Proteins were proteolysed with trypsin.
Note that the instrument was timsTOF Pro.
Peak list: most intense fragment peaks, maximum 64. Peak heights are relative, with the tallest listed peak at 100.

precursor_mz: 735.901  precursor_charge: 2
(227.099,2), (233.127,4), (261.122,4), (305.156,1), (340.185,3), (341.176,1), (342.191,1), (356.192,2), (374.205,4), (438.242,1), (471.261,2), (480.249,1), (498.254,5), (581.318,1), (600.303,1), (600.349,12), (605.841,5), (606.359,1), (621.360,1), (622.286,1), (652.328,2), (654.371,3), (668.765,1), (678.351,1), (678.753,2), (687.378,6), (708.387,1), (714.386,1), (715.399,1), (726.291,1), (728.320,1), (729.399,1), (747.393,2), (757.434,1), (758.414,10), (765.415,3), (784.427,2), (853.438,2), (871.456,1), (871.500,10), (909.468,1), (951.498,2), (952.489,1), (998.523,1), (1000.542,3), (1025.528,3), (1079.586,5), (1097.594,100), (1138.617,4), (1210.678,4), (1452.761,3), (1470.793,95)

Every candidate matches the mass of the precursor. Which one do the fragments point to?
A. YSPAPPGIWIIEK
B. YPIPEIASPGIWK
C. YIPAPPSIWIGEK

(B)
The counts of b and y ions that match are 1 for A, 17 for B and 5 for C.

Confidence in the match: near certain
Ions assigned: a2 (233.13); b2 (261.12); internal IPE (340.19); b3-H2O (356.19); b3 (374.21); b4 (471.26); internal PEIAS (498.25); b5 (600.30); y5 (600.35); y11++ (605.84); internal PIPEIA (621.36); y12++ (654.37); y6 (687.38); y7 (758.41); b7 (784.43); b8-H2O (853.44); b8 (871.46); y8 (871.50); y9 (1000.54); b10 (1025.53); y10-H2O (1079.59); y10 (1097.59); b11 (1138.62); y11 (1210.68); parent (1470.79)